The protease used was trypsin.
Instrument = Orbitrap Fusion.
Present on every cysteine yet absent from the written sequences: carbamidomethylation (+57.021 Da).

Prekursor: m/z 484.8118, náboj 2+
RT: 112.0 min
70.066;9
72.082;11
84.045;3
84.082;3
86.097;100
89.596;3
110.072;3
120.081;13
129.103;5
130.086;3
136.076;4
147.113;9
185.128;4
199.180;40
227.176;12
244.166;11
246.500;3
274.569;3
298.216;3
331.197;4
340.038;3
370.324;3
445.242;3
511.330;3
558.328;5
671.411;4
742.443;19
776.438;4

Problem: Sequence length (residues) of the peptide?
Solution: The peptide is 9 residues long.

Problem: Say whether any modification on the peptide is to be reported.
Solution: No reportable modification.

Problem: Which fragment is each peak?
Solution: [(147.113, "y1 +K"), (244.166, "y2 +P"), (331.197, "y3 +S"), (445.242, "y4 +N"), (558.328, "y5 +L"), (671.411, "y6 +L"), (742.443, "y7 +A"), (227.176, "b2 +LL"), (298.216, "b3 +A"), (129.103, "y1-H2O"), (130.086, "y1-NH3"), (199.180, "a2"), (185.128, "int(LA)"), (70.066, "P immonium"), (84.082, "K-NH3 immonium"), (86.097, "L/I immonium")]

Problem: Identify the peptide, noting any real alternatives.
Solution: LLALLNSPK, probability 99%

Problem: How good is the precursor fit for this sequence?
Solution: Using the theoretical m/z of 484.8106, one obtains an error of +2.5 ppm.

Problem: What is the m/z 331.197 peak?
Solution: m/z 331.197 is labelled y3, which refers to the last 3 residues (SPK), charge 1+.